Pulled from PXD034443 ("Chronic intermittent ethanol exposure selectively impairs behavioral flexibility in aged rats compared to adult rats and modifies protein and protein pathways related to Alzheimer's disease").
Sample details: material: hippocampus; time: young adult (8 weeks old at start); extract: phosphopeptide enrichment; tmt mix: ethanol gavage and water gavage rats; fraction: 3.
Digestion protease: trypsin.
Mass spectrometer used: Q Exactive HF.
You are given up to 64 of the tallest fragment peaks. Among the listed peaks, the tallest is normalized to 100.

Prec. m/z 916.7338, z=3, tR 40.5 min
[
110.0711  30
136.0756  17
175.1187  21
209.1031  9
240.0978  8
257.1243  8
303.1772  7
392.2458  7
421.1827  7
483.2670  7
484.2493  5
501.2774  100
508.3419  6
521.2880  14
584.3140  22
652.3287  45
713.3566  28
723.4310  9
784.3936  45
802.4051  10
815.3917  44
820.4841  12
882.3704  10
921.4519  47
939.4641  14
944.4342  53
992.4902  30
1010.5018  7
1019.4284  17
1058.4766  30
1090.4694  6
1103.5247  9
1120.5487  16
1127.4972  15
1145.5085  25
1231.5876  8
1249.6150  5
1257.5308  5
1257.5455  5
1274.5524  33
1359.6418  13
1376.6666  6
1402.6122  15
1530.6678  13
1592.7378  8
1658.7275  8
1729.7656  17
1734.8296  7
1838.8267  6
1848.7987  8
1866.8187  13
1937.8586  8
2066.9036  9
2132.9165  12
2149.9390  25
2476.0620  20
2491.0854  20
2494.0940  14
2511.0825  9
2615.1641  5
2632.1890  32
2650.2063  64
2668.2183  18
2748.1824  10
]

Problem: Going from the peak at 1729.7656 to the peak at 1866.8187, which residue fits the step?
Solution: The gap comes to 137.0531. The residue that fits is histidine (H), residue mass 137.0589.

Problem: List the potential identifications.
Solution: [TMTpro]-SEMYENSEQQQAHAET[Phospho]PTQR
Match probability: 99%

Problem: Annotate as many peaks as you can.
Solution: y(1) = 175.1187 | y(2) = 303.1772 | y(4) = 501.2774 | y(7) = 882.3704 | y(8) = 1019.4284 | y(9) = 1090.4694 | b(1) = 392.2458 | b(2) = 521.2880 | b(3) = 652.3287 | b(4) = 815.3917 | b(5) = 944.4342 | b(6) = 1058.4766 | b(7) = 1145.5085 | b(8) = 1274.5524 | b(9) = 1402.6122 | b(10) = 1530.6678 | b(11) = 1658.7275 | b(12) = 1729.7656 | b(13) = 1866.8187 | b(14) = 1937.8586 | b(15) = 2066.9036 | y(4)-H2O = 483.2670 | y(4)-NH3 = 484.2493 | y(5)-H3PO4 = 584.3140 | y(6)-H3PO4 = 713.3566 | y(7)-H3PO4 = 784.3936 | y(8)-H3PO4 = 921.4519 | y(9)-H3PO4 = 992.4902 | y(10)-H3PO4 = 1120.5487 | y(12)-H3PO4 = 1376.6666 | y(14)-H3PO4 = 1592.7378 | b(7)-H2O = 1127.4972 | b(8)-NH3 = 1257.5308 | b(13)-H2O = 1848.7987 | b(16)-H3PO4 = 2149.9390 | a(13) = 1838.8267 | precursor = 2748.1824 | AH internal = 209.1031 | QQ internal = 257.1243 | imm. H = 110.0711 | imm. Y = 136.0756

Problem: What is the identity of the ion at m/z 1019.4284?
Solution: That's y(8) at m/z 1019.4284, in other words the last 8 residues (HAETPTQR), charge 1+.

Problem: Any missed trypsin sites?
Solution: Zero.

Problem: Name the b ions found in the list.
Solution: b1, b2, b3, b4, b5, b6, b7, b8, b9, b10, b11, b12, b13, b14 and b15.

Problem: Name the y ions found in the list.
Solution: y1, y2, y4, y7, y8 and y9.